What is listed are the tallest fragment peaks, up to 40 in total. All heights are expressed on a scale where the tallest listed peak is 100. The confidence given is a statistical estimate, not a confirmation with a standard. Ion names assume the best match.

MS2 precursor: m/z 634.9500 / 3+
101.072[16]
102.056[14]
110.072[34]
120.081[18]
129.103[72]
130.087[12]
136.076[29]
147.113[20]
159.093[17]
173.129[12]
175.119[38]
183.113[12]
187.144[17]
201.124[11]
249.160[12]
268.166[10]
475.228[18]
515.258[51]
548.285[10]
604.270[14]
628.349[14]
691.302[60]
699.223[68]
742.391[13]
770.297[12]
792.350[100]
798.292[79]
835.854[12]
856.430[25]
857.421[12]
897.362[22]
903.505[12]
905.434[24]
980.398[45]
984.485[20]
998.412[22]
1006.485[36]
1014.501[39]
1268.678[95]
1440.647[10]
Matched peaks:
175.119 → y1 +R
475.228 → y4 +NGE
604.270 → y5 +E
691.302 → y6 +S
792.350 → y7 +T
905.434 → y8 +L
1006.485 → y9 +T
699.223 → b6
798.292 → b7 +V
897.362 → b8 +V
998.412 → b9 +T
980.398 → b9-H2O
770.297 → a7
173.129 → int(VT-CO)
183.113 → int(VT-H2O)
201.124 → int(VT)
102.056 → E immonium
110.072 → H immonium
Top candidate: HEDDSDVVTLTSENGER
Posterior probability: 0.99
Formula: C75H119N23O35; Matched intensity: 54%; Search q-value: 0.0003; Protein's organism: Trypanosoma brucei

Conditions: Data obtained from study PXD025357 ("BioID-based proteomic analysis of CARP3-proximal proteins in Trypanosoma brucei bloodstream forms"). The sample was sourced from Trypanosoma brucei. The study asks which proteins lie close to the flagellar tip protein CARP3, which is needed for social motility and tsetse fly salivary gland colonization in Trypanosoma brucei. Sample conditions: material: cells; time: bloodstream form. Proteolytic enzyme: trypsin. The spectra were recorded on Q Exactive. Peaks come from MaxQuant's processed lists, in which most multiply charged fragments are given as 1+.